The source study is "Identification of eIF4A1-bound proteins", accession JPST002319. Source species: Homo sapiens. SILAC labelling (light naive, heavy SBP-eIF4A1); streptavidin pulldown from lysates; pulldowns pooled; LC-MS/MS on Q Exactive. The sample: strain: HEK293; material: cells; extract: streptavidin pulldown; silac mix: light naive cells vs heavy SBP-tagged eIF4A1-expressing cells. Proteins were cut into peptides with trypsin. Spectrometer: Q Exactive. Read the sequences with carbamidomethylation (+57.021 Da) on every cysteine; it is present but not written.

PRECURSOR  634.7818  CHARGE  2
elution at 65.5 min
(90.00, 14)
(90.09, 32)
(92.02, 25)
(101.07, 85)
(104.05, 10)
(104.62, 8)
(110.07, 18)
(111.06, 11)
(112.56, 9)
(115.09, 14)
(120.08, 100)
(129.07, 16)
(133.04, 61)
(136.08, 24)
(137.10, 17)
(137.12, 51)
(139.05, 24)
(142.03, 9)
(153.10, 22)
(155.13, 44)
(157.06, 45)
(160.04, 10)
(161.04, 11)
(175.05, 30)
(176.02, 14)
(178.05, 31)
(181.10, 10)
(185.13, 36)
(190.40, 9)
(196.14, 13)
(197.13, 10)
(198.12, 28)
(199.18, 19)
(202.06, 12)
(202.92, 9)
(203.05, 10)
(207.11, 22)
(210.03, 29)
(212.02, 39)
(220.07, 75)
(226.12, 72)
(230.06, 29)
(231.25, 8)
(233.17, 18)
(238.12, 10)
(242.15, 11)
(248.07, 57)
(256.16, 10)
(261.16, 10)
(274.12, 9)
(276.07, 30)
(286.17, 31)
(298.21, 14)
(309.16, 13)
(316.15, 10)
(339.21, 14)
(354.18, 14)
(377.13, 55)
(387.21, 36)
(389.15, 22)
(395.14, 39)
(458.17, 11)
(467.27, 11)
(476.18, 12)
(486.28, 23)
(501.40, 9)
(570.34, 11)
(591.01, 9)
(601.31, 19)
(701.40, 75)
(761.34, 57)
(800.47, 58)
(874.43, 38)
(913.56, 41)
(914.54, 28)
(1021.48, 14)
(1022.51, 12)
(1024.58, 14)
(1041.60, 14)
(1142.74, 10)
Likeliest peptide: CSFLCDVTMK(+8) (high)
Calculated mass: 1267.5491 Da | Error: -0.0 ppm | Intensity explained: 38% | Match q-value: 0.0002 | From protein: Inhibitor of Bruton tyrosine kinase (IBTK, Q9P2D0) | Location: 764-773 | Taxon: Homo sapiens | Observed mass: 1267.549 Da | Order not shown by the fragments: C1-S2
Annotated peaks: y1+ 155.13 | y2+ 286.17 | y3+ 387.21 | y4+ 486.28 | y5+ 601.31 | y6+ 761.34 | y7+ 874.43 | y8+ 1021.48 | b2+ 248.07 | b3+ 395.14 | y1-H2O+ 137.12 | b2-H2O+ 230.06 | b3-H2O+ 377.13 | a1+ 133.04 | a2+ 220.07 | int(DVT) 316.15 | int(LCD) 389.15 | immonium M 104.05 | immonium F 120.08